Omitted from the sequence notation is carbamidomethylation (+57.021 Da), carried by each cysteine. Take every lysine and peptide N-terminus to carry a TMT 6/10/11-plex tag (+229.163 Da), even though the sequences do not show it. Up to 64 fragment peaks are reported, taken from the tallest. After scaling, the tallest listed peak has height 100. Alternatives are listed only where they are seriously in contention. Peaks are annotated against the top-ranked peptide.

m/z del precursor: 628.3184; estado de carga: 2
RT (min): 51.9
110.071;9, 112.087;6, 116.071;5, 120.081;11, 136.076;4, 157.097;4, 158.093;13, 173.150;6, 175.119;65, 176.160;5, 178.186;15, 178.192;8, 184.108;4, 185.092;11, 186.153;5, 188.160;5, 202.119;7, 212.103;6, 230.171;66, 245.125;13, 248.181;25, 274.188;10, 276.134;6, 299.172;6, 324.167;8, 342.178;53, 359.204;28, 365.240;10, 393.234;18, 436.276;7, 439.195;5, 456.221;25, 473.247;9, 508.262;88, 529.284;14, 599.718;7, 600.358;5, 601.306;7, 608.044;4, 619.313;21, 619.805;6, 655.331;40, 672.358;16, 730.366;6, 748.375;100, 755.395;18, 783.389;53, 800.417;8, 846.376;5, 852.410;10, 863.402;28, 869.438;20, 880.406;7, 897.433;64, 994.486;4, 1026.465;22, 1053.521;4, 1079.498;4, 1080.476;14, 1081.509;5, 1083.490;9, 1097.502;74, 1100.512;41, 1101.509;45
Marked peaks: 748.375 [y6] | 508.262 [b2] | 230.171 [cleaved tag] | 175.119 [y1] | 897.433 [b5] | 342.178 [y3-NH3] | 783.389 [b4] | 655.331 [b3] | 359.204 [y3] | 863.402 [y7] | 456.221 [y4-NH3] | 619.313 [precursor-H2O^2] | 869.438 [a5] | 755.395 [a4] | 393.234 [b1] | 158.093 [y1-NH3] | 245.125 [y2-NH3] | 120.081 [imm. F] | 185.092 [int(PS)] | 365.240 [a1] | 473.247 [y4] | 880.406 [b5-NH3] | 601.306 [y5] | 112.087 [imm. R-NH3] | 276.134 [int(FQ)] | 730.366 [y6-H2O] | 619.805 [precursor-NH3^2] | 212.103 [int(NP)] | 846.376 [y7-NH3] | 1081.509 [b7] | 136.076 [imm. Y] | 994.486 [b6] | 184.108 [int(NP-CO)] | 1053.521 [a7] | 157.097 [int(PS-CO)]
Peptide call: YDFQNPSR
Match probability: 99%
Molecular formula: C53[13C]4H83N14[15N]O17
Precursor error: +2.1 ppm
Matched intensity: 67%
Cleavages seen: 7 of 7
Protein: SWI/SNF complex subunit SMARCC2 (SMARCC2, Q8TAQ2)
Taxon: Homo sapiens
Measured neutral mass: 1254.622 Da
Stretches of unproven order: none

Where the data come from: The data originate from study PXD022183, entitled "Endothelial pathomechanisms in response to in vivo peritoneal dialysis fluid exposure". The sample was sourced from Homo sapiens. Protease: trypsin. Peptides were fragmented with HCD and the spectra were recorded on Q Exactive.